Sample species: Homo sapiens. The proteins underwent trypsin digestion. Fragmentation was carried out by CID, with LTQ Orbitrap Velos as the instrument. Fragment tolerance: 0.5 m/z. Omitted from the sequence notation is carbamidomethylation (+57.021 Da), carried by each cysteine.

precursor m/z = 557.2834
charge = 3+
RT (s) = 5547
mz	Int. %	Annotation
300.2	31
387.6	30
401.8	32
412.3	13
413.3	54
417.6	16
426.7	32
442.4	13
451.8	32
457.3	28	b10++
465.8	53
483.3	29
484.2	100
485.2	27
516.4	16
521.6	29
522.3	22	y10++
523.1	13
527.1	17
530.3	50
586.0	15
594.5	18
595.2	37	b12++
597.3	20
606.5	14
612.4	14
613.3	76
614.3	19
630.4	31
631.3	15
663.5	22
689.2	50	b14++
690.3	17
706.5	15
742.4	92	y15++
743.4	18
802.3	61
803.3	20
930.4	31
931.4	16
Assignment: ADALQAGASQFETSAAK(+4.03) (55%)